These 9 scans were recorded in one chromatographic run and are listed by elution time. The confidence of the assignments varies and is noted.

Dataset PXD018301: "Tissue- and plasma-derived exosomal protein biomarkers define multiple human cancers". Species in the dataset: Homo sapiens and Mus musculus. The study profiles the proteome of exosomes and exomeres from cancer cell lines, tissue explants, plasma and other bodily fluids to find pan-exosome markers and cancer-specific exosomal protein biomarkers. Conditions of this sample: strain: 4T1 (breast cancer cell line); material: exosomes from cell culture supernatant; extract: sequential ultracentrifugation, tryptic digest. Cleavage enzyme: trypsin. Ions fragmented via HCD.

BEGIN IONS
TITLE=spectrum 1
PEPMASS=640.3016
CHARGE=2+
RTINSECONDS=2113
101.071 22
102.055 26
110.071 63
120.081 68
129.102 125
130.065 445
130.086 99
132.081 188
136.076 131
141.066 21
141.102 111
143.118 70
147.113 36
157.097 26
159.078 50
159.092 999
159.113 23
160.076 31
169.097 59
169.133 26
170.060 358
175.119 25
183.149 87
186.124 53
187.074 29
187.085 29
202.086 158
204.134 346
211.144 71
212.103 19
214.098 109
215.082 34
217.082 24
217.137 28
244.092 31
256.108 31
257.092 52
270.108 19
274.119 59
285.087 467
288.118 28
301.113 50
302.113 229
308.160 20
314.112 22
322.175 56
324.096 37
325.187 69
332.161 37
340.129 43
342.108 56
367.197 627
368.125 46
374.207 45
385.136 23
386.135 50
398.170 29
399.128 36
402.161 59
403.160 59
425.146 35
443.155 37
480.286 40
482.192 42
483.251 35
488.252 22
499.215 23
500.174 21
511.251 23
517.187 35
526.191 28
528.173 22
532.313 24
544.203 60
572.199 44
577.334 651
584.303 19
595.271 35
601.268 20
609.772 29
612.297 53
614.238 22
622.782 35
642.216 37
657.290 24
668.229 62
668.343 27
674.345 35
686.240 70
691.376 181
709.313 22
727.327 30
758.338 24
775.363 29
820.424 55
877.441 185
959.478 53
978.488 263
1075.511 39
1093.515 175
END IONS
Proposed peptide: no peptide assigned

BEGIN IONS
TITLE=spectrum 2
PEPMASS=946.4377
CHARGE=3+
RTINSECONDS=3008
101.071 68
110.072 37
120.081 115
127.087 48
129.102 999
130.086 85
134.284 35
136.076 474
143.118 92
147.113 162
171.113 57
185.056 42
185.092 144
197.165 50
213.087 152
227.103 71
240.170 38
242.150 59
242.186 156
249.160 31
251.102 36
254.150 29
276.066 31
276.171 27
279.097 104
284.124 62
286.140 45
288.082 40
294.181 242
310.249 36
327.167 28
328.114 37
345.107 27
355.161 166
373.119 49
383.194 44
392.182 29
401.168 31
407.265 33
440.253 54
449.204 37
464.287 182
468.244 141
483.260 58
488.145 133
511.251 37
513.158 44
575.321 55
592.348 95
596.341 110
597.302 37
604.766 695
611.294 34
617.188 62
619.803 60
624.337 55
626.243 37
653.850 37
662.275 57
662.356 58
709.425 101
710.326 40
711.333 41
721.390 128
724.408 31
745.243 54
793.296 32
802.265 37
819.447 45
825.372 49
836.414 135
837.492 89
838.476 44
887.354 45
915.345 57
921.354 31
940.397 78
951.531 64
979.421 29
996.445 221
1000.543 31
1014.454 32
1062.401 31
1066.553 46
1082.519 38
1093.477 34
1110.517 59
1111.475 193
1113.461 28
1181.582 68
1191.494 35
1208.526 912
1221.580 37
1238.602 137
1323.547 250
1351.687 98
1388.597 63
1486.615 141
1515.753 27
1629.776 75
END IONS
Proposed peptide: IKPEGAIQNN[+0.9840]DGLYDPDC[+57.0215]DEQGLFK [high, 95%]; IKPEGAIQN[+0.9840]NDGLYDPDC[+57.0215]DEQGLFK [very low, 5%]
The doubt is over which residue is modified.
PTMs: deamidation on N10 and carbamidomethylation on C18; Formula: C122H185N31O45S; Share of listed intensity explained: 82%; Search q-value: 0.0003
Peaks accounted for, taking the likeliest candidate: y1+ 147.113, y2+ 294.181, y3+ 407.265, y4+ 464.287, y5+ 592.348, y6+ 721.390, y7+ 836.414, y8+ 996.445, y9+ 1111.475, y10+ 1208.526, y10++ 604.766, y11+ 1323.547, y11++ 662.275, y12+ 1486.615, b2+ 242.186, b6+ 596.341, b7+ 709.425, b9+ 951.531, b10+ 1066.553, b11+ 1181.582, b12+ 1238.602, b12++ 619.803, b13+ 1351.687, b15+ 1629.776, y1-H2O+ 129.102, y1-NH3+ 130.086, y2-H2O+ 276.171, y5-NH3+ 575.321, y8-NH3+ 979.421, y10-NH3+ 1191.494, b5-H2O++ 254.150, b12-NH3+ 1221.580, b12-NH3++ 611.294, GL-CO internal 143.118, GL internal 171.113, DP-CO internal 185.092, DP internal 213.087, PE internal 227.103, IQ internal 242.150, YD-CO internal 251.102, DC[+57.0215] internal 276.066, YD internal 279.097, PEG internal 284.124, DGL internal 286.140, N[+0.9840]DG internal 288.082, DPD internal 328.114, NN[+0.9840]D internal 345.107, PEGA internal 355.161, PDC[+57.0215] internal 373.119, LYD internal 392.182, N[+0.9840]DGL internal 401.168, DGLY internal 449.204, PEGAI internal 468.244, DPDC[+57.0215] internal 488.145, PDC[+57.0215]DE internal 617.188, PDC[+57.0215]DEQ internal 745.243, imm(Q) 101.071, imm(F) 120.081, imm(Y) 136.076

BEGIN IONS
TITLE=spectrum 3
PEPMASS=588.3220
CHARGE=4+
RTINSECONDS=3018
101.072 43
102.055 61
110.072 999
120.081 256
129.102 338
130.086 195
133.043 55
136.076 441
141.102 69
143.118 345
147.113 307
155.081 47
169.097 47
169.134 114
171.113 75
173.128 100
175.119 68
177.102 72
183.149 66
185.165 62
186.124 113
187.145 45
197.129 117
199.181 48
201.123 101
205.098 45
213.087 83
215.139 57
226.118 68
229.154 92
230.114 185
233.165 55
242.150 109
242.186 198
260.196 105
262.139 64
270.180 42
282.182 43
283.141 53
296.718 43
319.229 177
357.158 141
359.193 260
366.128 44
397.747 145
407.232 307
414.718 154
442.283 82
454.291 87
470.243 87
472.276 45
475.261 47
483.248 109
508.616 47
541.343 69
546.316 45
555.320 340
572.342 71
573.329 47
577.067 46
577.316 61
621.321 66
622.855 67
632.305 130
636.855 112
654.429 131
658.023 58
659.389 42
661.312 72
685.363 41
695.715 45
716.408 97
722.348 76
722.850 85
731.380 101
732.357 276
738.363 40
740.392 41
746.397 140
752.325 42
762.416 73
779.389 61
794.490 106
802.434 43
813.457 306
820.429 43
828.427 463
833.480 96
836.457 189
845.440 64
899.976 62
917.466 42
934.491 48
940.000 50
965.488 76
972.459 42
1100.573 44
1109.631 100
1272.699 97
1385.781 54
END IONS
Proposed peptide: [+57.0215]-LKRPIELSDYIHPVC[+57.0215]LPDK [low, 40%]; LKRPIE[+57.0215]LSDYIHPVC[+57.0215]LPDK [very low, 15%]; LK[+57.0215]RPIELSDYIHPVC[+57.0215]LPDK [very low, 10%]
The doubt is over which residue is modified.
Peaks accounted for, taking the likeliest candidate: y1+ 147.113, y2+ 262.139, y3+ 359.193, y4+ 472.276, y5+ 632.305, y6+ 731.380, y7+ 828.427, y7++ 414.718, y8+ 965.488, y8++ 483.248, y10++ 621.321, y12++ 722.348, b1+ 171.113, b6+ 794.490, b6++ 397.747, b7++ 454.291, b9+ 1109.631, b9++ 555.320, b10+ 1272.699, b10++ 636.855, b11+ 1385.781, b15++ 940.000, y1-H2O+ 129.102, y1-NH3+ 130.086, b2-NH3+ 282.182, b2-H2O++ 141.102, b9-H2O++ 546.316, a1+ 143.118, PV-CO internal 169.134, LS-CO internal 173.128, PV internal 197.129, LS internal 201.123, PD internal 213.087, PVC[+57.0215] internal 357.158, SDY internal 366.128, PVC[+57.0215]L internal 470.243, imm(E) 102.055, imm(H) 110.072, imm(C(cam)) 133.043, imm(Y) 136.076, y12++ iso1 722.850

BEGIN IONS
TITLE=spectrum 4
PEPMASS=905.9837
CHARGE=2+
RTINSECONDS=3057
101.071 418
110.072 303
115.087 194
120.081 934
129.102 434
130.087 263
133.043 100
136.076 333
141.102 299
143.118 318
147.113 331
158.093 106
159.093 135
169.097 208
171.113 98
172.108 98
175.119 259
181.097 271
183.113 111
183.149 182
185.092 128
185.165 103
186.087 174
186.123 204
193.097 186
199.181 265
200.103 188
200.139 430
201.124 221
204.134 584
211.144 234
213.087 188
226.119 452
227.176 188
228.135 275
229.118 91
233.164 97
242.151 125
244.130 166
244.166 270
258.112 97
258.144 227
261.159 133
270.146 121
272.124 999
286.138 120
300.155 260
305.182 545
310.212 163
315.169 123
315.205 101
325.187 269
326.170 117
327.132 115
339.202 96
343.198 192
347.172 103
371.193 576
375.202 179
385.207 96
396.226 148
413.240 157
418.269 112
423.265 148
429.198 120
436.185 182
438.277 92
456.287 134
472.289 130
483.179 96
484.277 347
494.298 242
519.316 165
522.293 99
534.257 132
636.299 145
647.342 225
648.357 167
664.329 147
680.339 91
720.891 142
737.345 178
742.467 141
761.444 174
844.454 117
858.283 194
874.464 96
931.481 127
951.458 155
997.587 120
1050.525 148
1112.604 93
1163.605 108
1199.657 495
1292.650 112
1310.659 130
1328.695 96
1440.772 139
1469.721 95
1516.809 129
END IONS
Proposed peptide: unknown

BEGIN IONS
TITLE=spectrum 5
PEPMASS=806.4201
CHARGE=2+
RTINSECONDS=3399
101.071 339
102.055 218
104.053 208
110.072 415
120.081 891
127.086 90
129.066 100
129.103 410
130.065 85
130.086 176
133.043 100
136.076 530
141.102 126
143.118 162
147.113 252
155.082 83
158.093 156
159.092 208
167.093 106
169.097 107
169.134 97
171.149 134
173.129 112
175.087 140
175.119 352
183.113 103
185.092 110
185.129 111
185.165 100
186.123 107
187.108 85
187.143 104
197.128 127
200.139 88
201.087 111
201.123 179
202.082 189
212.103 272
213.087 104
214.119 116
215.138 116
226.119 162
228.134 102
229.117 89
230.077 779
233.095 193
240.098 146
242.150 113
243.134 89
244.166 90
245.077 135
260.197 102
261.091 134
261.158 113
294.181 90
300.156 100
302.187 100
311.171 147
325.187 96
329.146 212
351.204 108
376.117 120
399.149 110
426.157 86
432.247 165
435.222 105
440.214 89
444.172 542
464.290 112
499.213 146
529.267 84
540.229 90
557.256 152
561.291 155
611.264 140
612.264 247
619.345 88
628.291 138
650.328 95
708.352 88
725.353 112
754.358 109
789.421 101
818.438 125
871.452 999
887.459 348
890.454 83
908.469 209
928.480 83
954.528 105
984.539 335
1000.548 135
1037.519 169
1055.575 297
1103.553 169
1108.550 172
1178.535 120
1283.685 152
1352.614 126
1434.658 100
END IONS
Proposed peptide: [+57.0215]-GDVDLALPNVEGDLK [very low, 30%]; GD[+57.0215]VDLALPNVEGDLK [very low, 5%]
The doubt is over which residue is modified.
Peaks accounted for, taking the likeliest candidate: y1+ 147.113, y2+ 260.197, y4+ 432.247, y5+ 561.291, y8+ 871.452, y9+ 984.539, y10+ 1055.575, y12+ 1283.685, b2+ 230.077, b3+ 329.146, b4+ 444.172, b5+ 557.256, b6+ 628.291, y1-H2O+ 129.103, y1-NH3+ 130.086, b4-H2O+ 426.157, a2+ 202.082, DLA internal 300.156, PNV internal 311.171, LPN internal 325.187, PNVE internal 440.214, PNVEGD internal 612.264, imm(E) 102.055

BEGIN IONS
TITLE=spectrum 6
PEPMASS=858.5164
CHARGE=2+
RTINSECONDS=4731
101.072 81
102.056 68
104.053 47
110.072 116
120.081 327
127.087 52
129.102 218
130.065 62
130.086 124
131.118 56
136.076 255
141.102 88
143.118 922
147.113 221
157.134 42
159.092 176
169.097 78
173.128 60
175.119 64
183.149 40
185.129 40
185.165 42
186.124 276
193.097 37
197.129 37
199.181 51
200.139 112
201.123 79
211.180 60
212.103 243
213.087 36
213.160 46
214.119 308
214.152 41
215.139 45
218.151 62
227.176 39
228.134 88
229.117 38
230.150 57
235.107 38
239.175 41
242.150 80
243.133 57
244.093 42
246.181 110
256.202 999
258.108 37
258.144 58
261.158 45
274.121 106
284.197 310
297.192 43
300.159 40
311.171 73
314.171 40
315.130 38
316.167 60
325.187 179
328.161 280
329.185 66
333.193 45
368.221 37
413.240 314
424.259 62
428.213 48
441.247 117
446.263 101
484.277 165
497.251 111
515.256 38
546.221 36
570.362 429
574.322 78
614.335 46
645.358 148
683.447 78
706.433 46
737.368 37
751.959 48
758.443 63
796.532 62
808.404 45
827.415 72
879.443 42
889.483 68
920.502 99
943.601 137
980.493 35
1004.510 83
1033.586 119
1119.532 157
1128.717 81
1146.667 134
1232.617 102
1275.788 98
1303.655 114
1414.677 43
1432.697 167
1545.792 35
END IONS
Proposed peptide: NVNIFK[+57.0215]FIIPNIVK [high, 90%]
PTMs: carbamidomethylation on K6; Formula: C83H134N20O19; Share of listed intensity explained: 31%; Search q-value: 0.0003
Peaks accounted for: y1+ 147.113, y2+ 246.181, y5+ 570.362, y6+ 683.447, y7+ 796.532, y8+ 943.601, y9+ 1128.717, y10+ 1275.788, y12++ 751.959, b2+ 214.119, b3+ 328.161, b4+ 441.247, b7+ 920.502, b8+ 1033.586, b9+ 1146.667, y1-H2O+ 129.102, y1-NH3+ 130.086, a2+ 186.124, IPN internal 325.187, PNIV internal 424.259, imm(F) 120.081

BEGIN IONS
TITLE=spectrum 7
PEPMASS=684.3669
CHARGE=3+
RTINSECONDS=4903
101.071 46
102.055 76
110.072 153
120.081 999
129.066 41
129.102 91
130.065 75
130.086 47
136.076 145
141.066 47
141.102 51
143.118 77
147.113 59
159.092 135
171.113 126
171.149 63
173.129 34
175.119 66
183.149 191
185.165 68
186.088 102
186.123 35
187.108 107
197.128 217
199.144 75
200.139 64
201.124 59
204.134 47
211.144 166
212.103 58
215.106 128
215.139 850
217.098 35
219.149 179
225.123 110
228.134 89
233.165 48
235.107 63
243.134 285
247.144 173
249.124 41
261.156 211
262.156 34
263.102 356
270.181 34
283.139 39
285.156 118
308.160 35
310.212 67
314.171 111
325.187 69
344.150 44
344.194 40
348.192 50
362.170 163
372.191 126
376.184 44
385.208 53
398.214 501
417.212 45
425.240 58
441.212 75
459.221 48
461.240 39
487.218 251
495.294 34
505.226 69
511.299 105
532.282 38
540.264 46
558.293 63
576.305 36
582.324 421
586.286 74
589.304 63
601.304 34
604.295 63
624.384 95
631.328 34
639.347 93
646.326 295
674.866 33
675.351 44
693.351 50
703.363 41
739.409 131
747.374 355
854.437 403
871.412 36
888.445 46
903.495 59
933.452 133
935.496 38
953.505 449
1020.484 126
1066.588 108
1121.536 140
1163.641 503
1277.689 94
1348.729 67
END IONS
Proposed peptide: ELFDVVANPLVDDLIH[+57.0215]GK [moderate, 75%]
Peaks accounted for: y1+ 147.113, y2+ 204.134, y3+ 398.214, y4+ 511.299, y5+ 624.384, y6+ 739.409, y7+ 854.437, y8+ 953.505, y9+ 1066.588, y10+ 1163.641, y10++ 582.324, y11+ 1277.689, y11++ 639.347, y12+ 1348.729, y12++ 674.866, b2+ 243.134, b4+ 505.226, b5+ 604.295, b6+ 703.363, b8+ 888.445, y1-H2O+ 129.102, y1-NH3+ 130.086, y2-H2O+ 186.123, y2-NH3+ 187.108, y8-H2O+ 935.496, b2-H2O+ 225.123, b3-H2O+ 372.191, b4-H2O+ 487.218, b5-H2O+ 586.286, b8-NH3+ 871.412, a1+ 102.055, a2+ 215.139, a5+ 576.305, VA-CO internal 143.118, VA internal 171.113, VV-CO internal 171.149, PL-CO internal 183.149, AN internal 186.088, VV internal 199.144, PL internal 211.144, NP internal 212.103, FD-CO internal 235.107, FD internal 263.102, VVA internal 270.181, ANP internal 283.139, VAN internal 285.156, PLV internal 310.212, DVV internal 314.171, NPL internal 325.187, FDV internal 362.170, LFD internal 376.184, DVVA internal 385.208, PLVD internal 425.240, FDVV internal 461.240, PLVDD internal 540.264, imm(H) 110.072, imm(F) 120.081

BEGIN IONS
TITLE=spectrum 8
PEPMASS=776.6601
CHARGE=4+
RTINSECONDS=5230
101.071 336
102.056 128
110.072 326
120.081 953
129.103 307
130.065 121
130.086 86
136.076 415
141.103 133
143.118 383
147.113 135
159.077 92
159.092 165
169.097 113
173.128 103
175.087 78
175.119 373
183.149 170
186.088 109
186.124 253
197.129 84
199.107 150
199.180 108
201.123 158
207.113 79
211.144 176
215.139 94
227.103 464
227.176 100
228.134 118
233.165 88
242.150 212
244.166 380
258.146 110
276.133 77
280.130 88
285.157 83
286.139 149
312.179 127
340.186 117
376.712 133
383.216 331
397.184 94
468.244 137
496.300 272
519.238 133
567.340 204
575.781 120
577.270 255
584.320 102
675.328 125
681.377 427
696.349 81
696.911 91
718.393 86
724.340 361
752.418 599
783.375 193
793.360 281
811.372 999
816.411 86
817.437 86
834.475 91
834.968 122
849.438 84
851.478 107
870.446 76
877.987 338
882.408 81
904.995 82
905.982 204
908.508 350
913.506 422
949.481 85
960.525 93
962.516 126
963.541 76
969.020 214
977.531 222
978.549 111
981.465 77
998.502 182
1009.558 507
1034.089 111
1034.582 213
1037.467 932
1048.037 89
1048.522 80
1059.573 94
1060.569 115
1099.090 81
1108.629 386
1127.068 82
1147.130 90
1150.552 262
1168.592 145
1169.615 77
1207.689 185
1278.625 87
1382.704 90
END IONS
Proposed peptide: RFGSEFSPELQASFQK[+57.0215]VVTGVANALAHR [high, 90%]
PTMs: carbamidomethylation on K16; Formula: C138H215N41O41; Share of listed intensity explained: 71%; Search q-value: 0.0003
Peaks accounted for: y1+ 175.119, y2+ 312.179, y3+ 383.216, y4+ 496.300, y5+ 567.340, y6+ 681.377, y7+ 752.418, y7++ 376.712, y8+ 851.478, y9+ 908.508, y10+ 1009.558, y11+ 1108.629, y12+ 1207.689, y13++ 696.911, y15++ 834.475, y16++ 877.987, y17++ 913.506, y18++ 977.531, y19++ 1034.089, y21++ 1147.130, b5+ 577.270, b6+ 724.340, b7+ 811.372, b9+ 1037.467, b9++ 519.238, b10+ 1150.552, b10++ 575.781, b11+ 1278.625, b12++ 675.328, b17++ 998.502, b18++ 1048.037, b20++ 1127.068, y17-NH3++ 904.995, y18-NH3++ 969.020, b5-H2O++ 280.130, b7-H2O+ 793.360, b7-H2O++ 397.184, b14-H2O++ 783.375, a6+ 696.349, AS internal 159.077, VT-CO internal 173.128, AN internal 186.088, PE-CO internal 199.107, VT internal 201.123, PE internal 227.103, GVA internal 228.134, LQ internal 242.150, VTG internal 258.146, FQ internal 276.133, VAN internal 285.157, PEL internal 340.186, PELQ internal 468.244, imm(Q) 101.071, imm(E) 102.056, imm(H) 110.072, imm(F) 120.081, y19++ iso1 1034.582

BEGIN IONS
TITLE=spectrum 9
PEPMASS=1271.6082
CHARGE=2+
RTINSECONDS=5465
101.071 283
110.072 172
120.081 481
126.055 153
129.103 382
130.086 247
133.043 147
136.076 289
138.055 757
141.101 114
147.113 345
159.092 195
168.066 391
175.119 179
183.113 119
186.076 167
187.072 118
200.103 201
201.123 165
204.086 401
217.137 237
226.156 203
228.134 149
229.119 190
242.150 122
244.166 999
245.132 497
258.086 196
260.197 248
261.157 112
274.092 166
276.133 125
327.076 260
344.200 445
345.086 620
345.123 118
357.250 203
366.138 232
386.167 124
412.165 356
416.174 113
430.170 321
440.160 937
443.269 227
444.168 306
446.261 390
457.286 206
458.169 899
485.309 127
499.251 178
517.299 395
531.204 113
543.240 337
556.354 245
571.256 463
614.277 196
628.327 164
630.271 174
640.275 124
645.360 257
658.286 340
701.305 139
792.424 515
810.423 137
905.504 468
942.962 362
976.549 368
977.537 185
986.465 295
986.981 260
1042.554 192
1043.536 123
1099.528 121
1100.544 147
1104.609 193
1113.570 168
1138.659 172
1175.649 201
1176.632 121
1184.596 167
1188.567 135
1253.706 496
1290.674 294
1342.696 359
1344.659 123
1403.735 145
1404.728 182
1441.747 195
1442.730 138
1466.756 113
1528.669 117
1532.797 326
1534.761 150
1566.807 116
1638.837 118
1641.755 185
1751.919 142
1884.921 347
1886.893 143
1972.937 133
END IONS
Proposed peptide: C[+39.9949]GGSLISPC[+57.0215]WVASAAHC[+57.0215]FIQLPK [moderate, 70%]
Peaks accounted for: y1+ 147.113, y2+ 244.166, y3+ 357.250, y4+ 485.309, y7+ 905.504, y8+ 1042.554, y12+ 1342.696, y13+ 1441.747, y16+ 1884.921, y16++ 942.962, b4+ 345.086, b5+ 458.169, b6+ 571.256, b7+ 658.286, y1-H2O+ 129.103, y1-NH3+ 130.086, y2-H2O+ 226.156, b4-H2O+ 327.076, b5-H2O+ 440.160, b7-H2O+ 640.275, SPC[+57.0215] internal 345.123, PC[+57.0215]W internal 444.168, SPC[+57.0215]W internal 531.204, PC[+57.0215]WV internal 543.240, PC[+57.0215]WVA internal 614.277, PC[+57.0215]WVAS internal 701.305, imm(Q) 101.071, imm(H) 110.072, imm(F) 120.081, imm(C(cam)) 133.043, imm(W) 159.092